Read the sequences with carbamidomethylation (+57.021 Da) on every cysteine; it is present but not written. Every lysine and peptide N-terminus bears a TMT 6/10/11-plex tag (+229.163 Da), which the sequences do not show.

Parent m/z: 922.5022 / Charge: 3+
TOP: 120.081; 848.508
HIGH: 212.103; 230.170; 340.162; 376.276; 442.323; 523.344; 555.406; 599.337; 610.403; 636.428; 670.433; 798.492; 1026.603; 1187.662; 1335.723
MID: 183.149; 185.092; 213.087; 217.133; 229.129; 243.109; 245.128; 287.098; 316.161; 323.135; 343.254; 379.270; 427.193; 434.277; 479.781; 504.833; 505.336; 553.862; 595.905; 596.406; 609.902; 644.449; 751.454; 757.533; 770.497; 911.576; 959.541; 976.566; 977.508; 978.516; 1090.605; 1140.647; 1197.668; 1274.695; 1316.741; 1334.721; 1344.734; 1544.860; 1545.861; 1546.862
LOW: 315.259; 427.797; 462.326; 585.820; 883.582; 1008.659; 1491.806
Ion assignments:
y1 +K	376.276
y2 +F	523.344
y3 +L	636.428
y4 +D	751.454
y5 +P	848.508
y6 +Q	976.566
y7 +N	1090.605
y8 +P	1187.662
y9 +S	1274.695
b1 +L	343.254
b2 +V	442.323
b3 +I	555.406
b4 +D	670.433
b5 +Q	798.492
b6 +I	911.576
b7 +D	1026.603
b8 +N	1140.647
b9 +G	1197.668
b10 +F	1344.734
b11 +F	1491.806
y2-H2O	505.336
y6-NH3	959.541
y6-H2O(2+)	479.781
y8-NH3(2+)	585.820
a1	315.259
a5	770.497
a6	883.582
a10	1316.741
int. SP	185.092
int. PN	212.103
int. PD	213.087
int. NQ	243.109
int. DNG	287.098
int. PNQ	340.162
int. SPNQ	427.193
immonium F	120.081
whole tag	230.170
Candidates:
1. LVIDQIDNGFFSPNQPDLFK (prob. 0.99)
Molecular formula: C123[13C]8H199N27[15N]2O36
Share of listed intensity explained: 72%
From protein: Glycogen phosphorylase, liver form (Pygl, Q9ET01)
Position in protein: 741-760
Species: Mus musculus
Observed mass: 2764.485 Da
Further peaks fit a co-eluting peptide: GKLPPGPIPLPFIGNYLQLNR [z=3] - b2 644.449, b3 757.533, b6 1008.659, y11 1334.721, y13 1544.860

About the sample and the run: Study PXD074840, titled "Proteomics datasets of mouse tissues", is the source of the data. Sample origin: Mus musculus. The sample: strain: C57BL/6N; sex: male and female mixed in TMT set. The digestion used trypsin. The measurements used Orbitrap Exploris 240 as the mass spectrometer and HCD for fragmentation.